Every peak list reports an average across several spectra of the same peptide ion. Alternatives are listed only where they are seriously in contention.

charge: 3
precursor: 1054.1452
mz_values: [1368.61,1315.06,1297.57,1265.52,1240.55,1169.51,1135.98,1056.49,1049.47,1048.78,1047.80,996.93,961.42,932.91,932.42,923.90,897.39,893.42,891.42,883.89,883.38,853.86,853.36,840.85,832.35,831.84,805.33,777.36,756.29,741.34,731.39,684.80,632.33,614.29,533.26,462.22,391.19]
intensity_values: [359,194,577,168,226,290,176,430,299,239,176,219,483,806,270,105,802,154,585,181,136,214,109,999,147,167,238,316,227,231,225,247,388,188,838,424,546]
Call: RGDWVYENNGGTC[Carbamidomethyl]VAIAGADYC[Carbamidomethyl]VVAADTR
ID confidence: 90%
Elemental formula: C133H202N40O46S2
Share of listed intensity explained: 49%
Bond coverage: 13 of 28
Order not shown by the fragments: R1-V5, E7-A15, D20-Y21, D27-R29
Annotated peaks: [(391.19, "y3"), (462.22, "y4"), (533.26, "y5"), (632.33, "y6"), (731.39, "y7"), (891.42, "y8"), (1169.51, "y10"), (1240.55, "y11"), (1297.57, "y12"), (1368.61, "y13"), (684.80, "y13²⁺"), (741.34, "y14²⁺"), (614.29, "b5"), (777.36, "b6"), (1315.06, "y25-NH3²⁺"), (831.84, "b15-NH3²⁺"), (923.90, "b17-NH3²⁺"), (832.35, "b15-NH3²⁺ M+1")]

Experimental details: Organism of origin: Zea mays. Fragmentation = CID.